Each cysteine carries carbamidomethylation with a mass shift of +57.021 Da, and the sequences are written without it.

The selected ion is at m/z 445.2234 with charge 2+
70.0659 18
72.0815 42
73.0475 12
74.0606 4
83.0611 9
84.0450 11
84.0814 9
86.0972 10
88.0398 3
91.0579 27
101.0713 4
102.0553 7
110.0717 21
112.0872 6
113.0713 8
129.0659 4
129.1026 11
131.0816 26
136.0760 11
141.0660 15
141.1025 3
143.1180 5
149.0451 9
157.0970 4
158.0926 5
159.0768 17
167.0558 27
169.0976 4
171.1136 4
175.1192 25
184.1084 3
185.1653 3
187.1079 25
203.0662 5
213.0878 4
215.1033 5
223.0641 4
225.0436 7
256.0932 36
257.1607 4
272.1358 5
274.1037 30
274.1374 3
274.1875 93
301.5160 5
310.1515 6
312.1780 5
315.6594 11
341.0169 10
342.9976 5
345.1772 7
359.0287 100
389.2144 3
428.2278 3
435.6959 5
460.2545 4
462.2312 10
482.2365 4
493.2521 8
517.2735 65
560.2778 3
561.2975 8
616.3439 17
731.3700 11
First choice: ASDVGADVR (99%)
Mods: none
Calculated mass: 888.4301 Da
Error: +2.4 ppm
Matched intensity: 53%
Bond coverage: 7 of 8
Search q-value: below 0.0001
Protein's organism: Streptomyces peucetius
Observed mass: 888.432 Da
Order taken from the database: A1-S2
Peak identities: 72.0815: imm(V), 88.0398: imm(D), 101.0713: int. GA-CO, 112.0872: imm(R-NH3), 129.0659: int. GA, 129.1026: int. VG-CO, 131.0816: a2, 141.0660: b2-H2O, 157.0970: int. VG, 158.0926: y1-NH3, 159.0768: b2, 175.1192: y1, 187.1079: int. DV-CO, 203.0662: int. SD, 215.1033: int. DV, 256.0932: b3-H2O, 257.1607: y2-NH3, 274.1037: b3, 274.1875: y2, 389.2144: y3, 460.2545: y4, 517.2735: y5, 616.3439: y6, 731.3700: y7

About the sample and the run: Species sampled: Streptomyces peucetius subsp. caesius. Enzymatic digestion was performed using trypsin. Spectra were acquired by HCD fragmentation; the instrument was Q Exactive HF.